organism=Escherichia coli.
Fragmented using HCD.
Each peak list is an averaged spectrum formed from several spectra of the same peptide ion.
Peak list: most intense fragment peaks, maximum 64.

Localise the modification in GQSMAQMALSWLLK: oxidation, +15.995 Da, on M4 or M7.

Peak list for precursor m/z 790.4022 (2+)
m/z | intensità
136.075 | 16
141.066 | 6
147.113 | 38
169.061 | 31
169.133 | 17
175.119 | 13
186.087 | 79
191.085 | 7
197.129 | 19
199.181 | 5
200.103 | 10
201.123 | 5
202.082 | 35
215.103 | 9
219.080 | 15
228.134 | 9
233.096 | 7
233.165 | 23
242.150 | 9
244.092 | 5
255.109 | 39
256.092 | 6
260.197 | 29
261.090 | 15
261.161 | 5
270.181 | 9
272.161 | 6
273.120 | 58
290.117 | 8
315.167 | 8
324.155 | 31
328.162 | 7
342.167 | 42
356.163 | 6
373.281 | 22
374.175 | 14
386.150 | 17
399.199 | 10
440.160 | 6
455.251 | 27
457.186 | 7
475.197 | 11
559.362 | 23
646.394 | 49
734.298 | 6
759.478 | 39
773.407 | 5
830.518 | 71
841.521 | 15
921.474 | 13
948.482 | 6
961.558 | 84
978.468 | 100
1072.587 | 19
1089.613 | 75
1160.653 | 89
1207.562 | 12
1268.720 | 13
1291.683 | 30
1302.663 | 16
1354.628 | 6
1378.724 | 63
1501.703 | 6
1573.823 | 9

The modification sits at M4, so the peptide is GQSM[Oxidation]AQMALSWLLK. y8 at 961.558, y9 at 1089.613 and y10 at 1160.653 will fit M4 but will not fit M7.

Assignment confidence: 0.99
Peaks accounted for: 147.11 = y1 | 169.06 = b2-NH3 | 186.09 = b2 | 191.09 = M[Oxidation]A-CO internal | 200.10 = AQ internal | 201.12 = LS internal | 219.08 = M[Oxidation]A internal | 255.11 = b3-H2O | 256.09 = b3-NH3 | 260.20 = y2 | 272.16 = ALS internal | 273.12 = b3 | 356.16 = b4-CH4SO | 373.28 = y3 | 559.36 = y4 | 646.39 = y5 | 759.48 = y6 | 830.52 = y7 | 961.56 = y8 | 1072.59 = y9-NH3 | 1089.61 = y9 | 1160.65 = y10